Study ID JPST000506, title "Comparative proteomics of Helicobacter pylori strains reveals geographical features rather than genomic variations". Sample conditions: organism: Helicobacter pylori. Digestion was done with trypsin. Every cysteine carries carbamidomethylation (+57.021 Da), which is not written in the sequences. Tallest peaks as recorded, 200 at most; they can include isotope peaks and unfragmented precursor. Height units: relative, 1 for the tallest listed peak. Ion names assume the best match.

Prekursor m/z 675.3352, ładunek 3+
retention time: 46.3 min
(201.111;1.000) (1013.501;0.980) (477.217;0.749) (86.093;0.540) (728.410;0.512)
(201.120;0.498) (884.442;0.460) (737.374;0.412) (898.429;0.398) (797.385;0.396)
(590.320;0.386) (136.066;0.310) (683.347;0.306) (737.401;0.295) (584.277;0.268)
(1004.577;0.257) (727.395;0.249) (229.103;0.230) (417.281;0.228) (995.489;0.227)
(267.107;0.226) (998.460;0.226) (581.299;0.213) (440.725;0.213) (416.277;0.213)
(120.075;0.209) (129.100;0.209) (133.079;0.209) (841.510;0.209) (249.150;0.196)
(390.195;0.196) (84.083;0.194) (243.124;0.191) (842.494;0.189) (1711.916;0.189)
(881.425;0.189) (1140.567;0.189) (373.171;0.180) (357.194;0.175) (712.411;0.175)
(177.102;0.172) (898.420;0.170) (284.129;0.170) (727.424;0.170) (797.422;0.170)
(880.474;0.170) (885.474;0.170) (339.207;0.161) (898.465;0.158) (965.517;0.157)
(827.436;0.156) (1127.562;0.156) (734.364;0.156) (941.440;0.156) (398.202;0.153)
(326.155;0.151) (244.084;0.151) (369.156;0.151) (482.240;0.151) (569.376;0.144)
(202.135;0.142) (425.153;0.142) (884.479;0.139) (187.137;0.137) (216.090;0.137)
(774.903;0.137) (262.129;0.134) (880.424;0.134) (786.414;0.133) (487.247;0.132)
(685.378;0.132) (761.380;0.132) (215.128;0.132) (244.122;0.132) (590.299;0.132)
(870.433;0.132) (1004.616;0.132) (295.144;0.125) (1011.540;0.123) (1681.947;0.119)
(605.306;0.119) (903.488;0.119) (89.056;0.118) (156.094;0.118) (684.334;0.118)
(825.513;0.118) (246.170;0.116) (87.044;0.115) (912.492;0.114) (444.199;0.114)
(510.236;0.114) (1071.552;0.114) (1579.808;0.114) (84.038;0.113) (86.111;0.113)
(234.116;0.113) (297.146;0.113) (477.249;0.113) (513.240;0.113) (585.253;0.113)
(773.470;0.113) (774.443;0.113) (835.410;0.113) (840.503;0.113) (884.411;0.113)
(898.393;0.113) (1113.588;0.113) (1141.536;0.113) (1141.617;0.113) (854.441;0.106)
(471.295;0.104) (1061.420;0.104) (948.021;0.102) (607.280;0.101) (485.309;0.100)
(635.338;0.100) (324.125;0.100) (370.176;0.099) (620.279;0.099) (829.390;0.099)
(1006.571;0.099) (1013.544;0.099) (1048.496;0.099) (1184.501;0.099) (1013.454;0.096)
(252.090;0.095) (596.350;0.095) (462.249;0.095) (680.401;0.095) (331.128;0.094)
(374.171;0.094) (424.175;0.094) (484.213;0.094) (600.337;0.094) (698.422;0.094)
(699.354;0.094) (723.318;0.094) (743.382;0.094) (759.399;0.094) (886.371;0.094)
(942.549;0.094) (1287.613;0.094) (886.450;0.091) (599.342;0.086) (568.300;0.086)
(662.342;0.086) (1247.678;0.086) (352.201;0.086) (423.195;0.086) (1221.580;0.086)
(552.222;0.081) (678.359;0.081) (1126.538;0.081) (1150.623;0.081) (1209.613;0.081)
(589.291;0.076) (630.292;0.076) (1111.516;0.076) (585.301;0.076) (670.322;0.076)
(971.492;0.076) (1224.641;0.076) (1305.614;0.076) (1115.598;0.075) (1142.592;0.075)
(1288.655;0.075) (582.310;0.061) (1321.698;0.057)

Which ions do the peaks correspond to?
y3 +QDK at 390.195; y4 +S at 477.217; y5 +L at 590.320; y6 +F at 737.374; y7 +F at 884.442; y8 +E at 1013.501; b4 at 513.240; b5 +A at 584.277; b6 +V at 683.347; b7 +N at 797.385; b8 +T at 898.429; b10 +LE at 1140.567; b11 +F at 1287.613; y1-H2O at 129.100; y3-NH3 at 373.171; y8-H2O at 995.489; y10-H2O at 1209.613; y10-H2O++ at 605.306; b5-NH3++ at 284.129; b8-H2O at 880.424; b8-NH3 at 881.425; a8 at 870.433; Imm-L/I at 86.093; y3-NH3 13C at 374.171

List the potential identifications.
IHFN(deam)AVNTLEFFLSQDK, probability 0.95

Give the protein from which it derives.
Glucose-6-phosphate 1-dehydrogenase (zwf, P56110, Helicobacter pylori), residues 322 to 338.

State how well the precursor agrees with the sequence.
Error in ppm: -10.5 (calculated m/z 675.3423).